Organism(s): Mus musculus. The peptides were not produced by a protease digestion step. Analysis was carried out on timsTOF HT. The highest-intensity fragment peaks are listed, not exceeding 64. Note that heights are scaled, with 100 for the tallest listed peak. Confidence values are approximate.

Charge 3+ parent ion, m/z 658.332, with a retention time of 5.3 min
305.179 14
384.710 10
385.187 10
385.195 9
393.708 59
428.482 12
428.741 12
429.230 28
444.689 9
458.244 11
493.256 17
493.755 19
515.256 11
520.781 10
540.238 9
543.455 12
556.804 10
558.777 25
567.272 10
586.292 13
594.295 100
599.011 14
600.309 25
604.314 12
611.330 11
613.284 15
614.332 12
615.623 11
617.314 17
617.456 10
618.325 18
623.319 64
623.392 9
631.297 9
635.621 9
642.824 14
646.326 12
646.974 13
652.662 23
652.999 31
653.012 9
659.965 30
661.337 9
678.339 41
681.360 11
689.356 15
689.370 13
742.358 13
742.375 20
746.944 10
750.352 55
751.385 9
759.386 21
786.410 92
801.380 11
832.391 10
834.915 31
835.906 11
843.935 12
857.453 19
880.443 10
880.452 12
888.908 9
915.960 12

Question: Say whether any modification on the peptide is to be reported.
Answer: No reportable modification.

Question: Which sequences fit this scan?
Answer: AAANQGKKSEMAPAQGQKAS (0.99)

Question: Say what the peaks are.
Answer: 305.18 y_3, 384.71 y_8-H2O++, 385.20 y_8-NH3++, 393.71 y_8++, 428.74 b_9++, 429.23 y_9++, 493.26 b_10++, 493.76 b_10++ isotope, 558.78 b_11++, 594.30 b_12++, 600.31 y_6-H2O, 618.33 y_6, 623.32 b_7-H2O, 642.82 b_13++, 652.66 prec-NH3+++, 653.00 prec-NH3+++ isotope, 678.34 b_14++, 689.36 y_7, 742.38 b_15++, 759.39 y_15++, 786.41 y_8, 834.92 b_17++, 857.45 y_9, 880.44 y_17++, 915.96 y_18++

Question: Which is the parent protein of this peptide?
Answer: Ribosome-binding protein 1 (Rrbp1, Q99PL5), residues 795 to 814.